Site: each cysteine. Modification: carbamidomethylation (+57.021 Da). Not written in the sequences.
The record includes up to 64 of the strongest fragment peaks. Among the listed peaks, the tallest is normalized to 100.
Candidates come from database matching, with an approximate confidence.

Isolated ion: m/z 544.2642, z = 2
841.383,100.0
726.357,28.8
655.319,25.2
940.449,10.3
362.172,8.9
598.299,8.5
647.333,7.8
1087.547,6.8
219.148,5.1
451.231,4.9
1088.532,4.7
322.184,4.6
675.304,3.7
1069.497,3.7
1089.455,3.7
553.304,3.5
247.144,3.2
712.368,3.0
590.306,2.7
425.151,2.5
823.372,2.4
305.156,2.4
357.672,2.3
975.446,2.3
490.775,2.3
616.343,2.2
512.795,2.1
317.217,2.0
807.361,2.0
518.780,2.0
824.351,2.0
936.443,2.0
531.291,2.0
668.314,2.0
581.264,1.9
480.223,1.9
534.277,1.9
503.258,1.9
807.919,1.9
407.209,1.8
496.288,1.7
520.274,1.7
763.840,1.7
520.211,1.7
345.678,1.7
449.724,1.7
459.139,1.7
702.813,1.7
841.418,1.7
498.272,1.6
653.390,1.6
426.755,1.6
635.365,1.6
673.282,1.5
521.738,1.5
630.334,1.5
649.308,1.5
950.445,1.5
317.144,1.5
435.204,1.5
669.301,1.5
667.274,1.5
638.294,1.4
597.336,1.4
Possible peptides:
1. FVDAGFEFR: very strong
Modified residues: none
Elemental formula: C52H70N12O14
Calculated monoisotopic mass: 1086.5134 Da
Precursor error: +0.4 ppm
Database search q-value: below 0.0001
Protein's organism: Caulobacter vibrioides
Neutral mass: 1086.514 Da
Order taken from the database: F8-R9
Annotated peaks:
mz,ion
841.383,y7
726.357,y6
655.319,y5
940.449,y8
362.172,b3
598.299,y4
219.148,a2
451.231,y3
322.184,y2
247.144,b2
823.372,y7-H2O
305.156,y2-NH3
824.351,y7-NH3
581.264,y4-NH3
638.294,y5-NH3

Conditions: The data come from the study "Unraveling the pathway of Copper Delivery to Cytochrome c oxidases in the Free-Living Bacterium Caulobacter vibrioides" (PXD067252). The biological source of the sample is Caulobacter vibrioides NA1000. Sample details: strain: NA1000; material: whole cells. The enzyme used for digestion was trypsin. The mass spectrometer used for acquisition was timsTOF Pro.